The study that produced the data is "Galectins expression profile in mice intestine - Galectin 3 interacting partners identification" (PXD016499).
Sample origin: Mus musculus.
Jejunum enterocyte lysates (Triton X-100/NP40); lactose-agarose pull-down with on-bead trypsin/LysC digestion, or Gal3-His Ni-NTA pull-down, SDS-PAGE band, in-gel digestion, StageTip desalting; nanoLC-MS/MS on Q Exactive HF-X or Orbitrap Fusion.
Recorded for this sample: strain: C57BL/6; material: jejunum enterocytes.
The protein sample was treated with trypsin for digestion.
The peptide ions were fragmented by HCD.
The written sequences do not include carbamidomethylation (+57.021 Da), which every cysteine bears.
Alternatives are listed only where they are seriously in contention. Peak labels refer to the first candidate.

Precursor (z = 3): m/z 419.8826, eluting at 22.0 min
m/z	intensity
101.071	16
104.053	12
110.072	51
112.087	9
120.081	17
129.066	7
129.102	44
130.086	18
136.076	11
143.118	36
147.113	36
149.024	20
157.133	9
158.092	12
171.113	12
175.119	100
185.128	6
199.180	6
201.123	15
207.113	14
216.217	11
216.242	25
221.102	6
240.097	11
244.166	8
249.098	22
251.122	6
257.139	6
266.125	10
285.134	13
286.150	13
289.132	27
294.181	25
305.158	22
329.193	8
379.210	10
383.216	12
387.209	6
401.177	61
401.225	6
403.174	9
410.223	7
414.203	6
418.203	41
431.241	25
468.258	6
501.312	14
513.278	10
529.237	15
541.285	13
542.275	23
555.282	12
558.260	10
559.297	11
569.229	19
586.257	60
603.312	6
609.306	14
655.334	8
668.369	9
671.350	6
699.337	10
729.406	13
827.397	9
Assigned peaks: 401.18 b3; 586.26 b5; 110.07 imm H; 129.10 y1-H2O; 147.11 y1; 431.24 y3; 294.18 y2; 542.28 y4-NH3; 569.23 b5-NH3; 130.09 y1-NH3; 120.08 imm F; 101.07 imm Q; 529.24 b4; 729.41 y6; 541.29 y4-H2O; 286.15 b2; 559.30 y4; 558.26 a5; 699.34 b6; 379.21 LQH internal; 827.40 b7; 112.09 imm R-NH3; 414.20 b7 2+; 671.35 a6
First choice: REDQGLQHFK
Match confidence: very high
Chemical formula: C54H84N18O17 | Calculated monoisotopic mass: 1256.6262 Da | Intensity explained: 47% | Cleavages seen: 8 of 9 | Protein match: Hexokinase HKDC1 (Hkdc1, Q91W97) | Protein's organism: Mus musculus | Measured neutral mass: 1256.626 Da